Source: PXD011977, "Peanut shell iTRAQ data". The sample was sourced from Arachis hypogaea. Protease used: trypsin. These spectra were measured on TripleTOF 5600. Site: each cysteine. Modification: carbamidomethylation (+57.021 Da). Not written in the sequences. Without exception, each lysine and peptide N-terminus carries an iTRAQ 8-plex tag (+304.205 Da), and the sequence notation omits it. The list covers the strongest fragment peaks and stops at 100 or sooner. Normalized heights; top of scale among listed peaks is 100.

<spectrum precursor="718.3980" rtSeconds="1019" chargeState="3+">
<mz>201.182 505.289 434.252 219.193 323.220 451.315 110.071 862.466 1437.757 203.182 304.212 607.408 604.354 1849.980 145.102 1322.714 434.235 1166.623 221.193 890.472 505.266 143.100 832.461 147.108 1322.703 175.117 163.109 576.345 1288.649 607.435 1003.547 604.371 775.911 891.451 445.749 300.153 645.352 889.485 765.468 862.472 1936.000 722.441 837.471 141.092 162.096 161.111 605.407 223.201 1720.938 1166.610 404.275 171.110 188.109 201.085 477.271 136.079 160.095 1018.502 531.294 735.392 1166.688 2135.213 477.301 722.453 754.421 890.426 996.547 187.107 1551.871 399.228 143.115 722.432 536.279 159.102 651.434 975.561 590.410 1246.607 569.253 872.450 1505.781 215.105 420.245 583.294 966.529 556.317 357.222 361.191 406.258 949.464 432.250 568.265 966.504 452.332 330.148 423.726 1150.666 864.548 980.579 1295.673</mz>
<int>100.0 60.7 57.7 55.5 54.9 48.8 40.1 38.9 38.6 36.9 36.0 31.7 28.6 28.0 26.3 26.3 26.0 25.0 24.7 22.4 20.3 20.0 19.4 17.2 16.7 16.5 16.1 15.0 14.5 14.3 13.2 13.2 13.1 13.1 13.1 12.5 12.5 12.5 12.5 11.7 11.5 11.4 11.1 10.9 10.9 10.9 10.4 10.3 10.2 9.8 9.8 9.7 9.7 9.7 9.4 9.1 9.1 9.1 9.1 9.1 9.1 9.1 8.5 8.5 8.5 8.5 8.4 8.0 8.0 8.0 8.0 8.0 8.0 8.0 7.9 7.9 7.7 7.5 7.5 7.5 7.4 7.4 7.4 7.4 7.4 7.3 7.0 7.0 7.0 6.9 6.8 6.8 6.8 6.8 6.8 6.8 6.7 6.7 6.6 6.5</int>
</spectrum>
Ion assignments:
175.117  y1
607.408  y2
304.212  y2++
722.441  y3
837.471  y4
966.504  y5
1166.623  y7
1322.714  y9
434.252  b1
505.289  b2
604.354  b3
949.464  y5-NH3
531.294  y6-H2O++
406.258  a1
477.301  a2
Candidate sequences: {"EAVLNGVSLEDDKR": 0.99}
PTMs: only the fixed ones
Calculated monoisotopic mass: 2152.1949 Da
Error: -10.6 ppm
Backbone bonds with an ion: 10 of 13
Measured neutral mass: 2152.172 Da
Order not shown by the fragments: L4-N5, G6-V7, S8-L9